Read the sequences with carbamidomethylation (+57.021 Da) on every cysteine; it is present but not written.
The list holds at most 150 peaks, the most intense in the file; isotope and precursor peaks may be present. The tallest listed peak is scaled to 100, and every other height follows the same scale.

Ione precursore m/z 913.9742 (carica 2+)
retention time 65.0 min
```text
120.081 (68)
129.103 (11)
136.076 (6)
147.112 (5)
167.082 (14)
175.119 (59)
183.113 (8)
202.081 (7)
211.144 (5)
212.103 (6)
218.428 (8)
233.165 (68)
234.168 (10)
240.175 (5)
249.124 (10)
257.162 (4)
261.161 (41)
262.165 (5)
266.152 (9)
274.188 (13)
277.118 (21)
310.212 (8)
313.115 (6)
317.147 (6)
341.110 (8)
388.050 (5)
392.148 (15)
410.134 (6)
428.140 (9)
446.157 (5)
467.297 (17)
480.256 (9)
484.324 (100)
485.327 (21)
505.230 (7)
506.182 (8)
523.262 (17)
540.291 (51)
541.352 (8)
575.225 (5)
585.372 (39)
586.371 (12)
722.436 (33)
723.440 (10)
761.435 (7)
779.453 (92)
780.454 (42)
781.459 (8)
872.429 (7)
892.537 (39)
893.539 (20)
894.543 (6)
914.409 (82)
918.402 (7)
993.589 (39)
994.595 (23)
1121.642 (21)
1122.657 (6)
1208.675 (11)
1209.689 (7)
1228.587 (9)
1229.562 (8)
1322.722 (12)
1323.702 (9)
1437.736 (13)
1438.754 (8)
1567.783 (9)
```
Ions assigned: 175.119 = y1 +R, 274.188 = y2 +V, 484.324 = y4 +PL, 585.372 = y5 +T, 722.436 = y6 +H, 779.453 = y7 +G, 892.537 = y8 +I, 993.589 = y9 +T, 1121.642 = y10 +Q, 1208.675 = y11 +S, 1322.722 = y12 +N, 1437.736 = y13 +D, 261.161 = b2 +IF, 505.230 = b4 +ED, 257.162 = y2-NH3, 467.297 = y4-NH3, 233.165 = a2, 202.081 = int NS, 211.144 = int PL, 249.124 = int FE-CO, 277.118 = int FE, 310.212 = int PLV, 317.147 = int SQT, 392.148 = int FED, 120.081 = imm F, 234.168 = a2 13C, 262.165 = b2 13C, 485.327 = y4 13C, 586.371 = y5 13C, 723.440 = y6 13C, 780.454 = y7 13C, 781.459 = y7 13C2, 893.539 = y8 13C, 894.543 = y8 13C2, 994.595 = y9 13C, 1209.689 = y11 13C
Top candidate: IFEDNSQTIGHTPLVR (99%)
Modifications: none; Chemical formula: C80H127N23O26; Calculated monoisotopic mass: 1825.9323 Da; Error: +0.9 ppm; Bond coverage: 13 of 15; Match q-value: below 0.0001; Source protein: Cysteine synthase (cysK, B4EZR5); Residues: 4-19; Taxon: Proteus mirabilis; Measured neutral mass: 1825.934 Da

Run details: The study's record names Candida albicans and Proteus mirabilis HI4320. Pellets were bead-beaten in SDS lysis buffer; supernatants were concentrated on C4 SPE. Proteins were reduced, alkylated, acetone-precipitated and digested with trypsin/LysC. Nano-LC on a 50 cm C18 column, positive ESI, Q Exactive HF data-dependent Top15 HCD, label-free. Sample details: strain: HI4320; medium: KBM cell culture medium; treatment: none (unconditioned medium); time: 5 h. Peptides were produced with trypsin as the protease. Acquisition instrument: Q Exactive HF.